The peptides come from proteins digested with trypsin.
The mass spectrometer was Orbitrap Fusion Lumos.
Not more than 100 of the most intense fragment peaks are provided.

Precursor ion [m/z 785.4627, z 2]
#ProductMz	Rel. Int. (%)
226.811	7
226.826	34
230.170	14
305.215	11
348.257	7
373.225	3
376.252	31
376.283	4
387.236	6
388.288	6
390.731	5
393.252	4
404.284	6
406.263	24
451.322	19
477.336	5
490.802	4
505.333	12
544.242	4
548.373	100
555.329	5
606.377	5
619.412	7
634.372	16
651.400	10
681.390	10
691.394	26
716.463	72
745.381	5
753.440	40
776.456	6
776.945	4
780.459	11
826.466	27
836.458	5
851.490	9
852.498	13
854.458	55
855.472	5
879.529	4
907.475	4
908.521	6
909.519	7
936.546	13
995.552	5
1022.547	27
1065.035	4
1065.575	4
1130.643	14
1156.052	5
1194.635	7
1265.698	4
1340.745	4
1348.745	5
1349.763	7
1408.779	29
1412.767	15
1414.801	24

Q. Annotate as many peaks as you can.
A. 305.215 -> intact tag; 406.263 -> b1; 451.322 -> y1; 477.336 -> a2; 505.333 -> b2; 548.373 -> y2; 606.377 -> a3; 619.412 -> y3; 634.372 -> b3; 691.394 -> b4; 716.463 -> y4; 776.456 -> parent-18(2+); 776.945 -> parent-17(2+); 826.466 -> a5; 854.458 -> b5; 879.529 -> y5; 936.546 -> y6; 1022.547 -> b7

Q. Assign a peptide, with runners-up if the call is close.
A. (+304.21)-TVEGYPAPK(+304.21) (0.99)

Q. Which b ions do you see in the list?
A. b1, b2, b3, b4, b5 and b7.

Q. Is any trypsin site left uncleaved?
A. None.

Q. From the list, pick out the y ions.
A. y1, y2, y3, y4, y5 and y6.

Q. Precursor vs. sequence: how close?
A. Theoretical m/z = 785.4602, thus error = +3.1 ppm.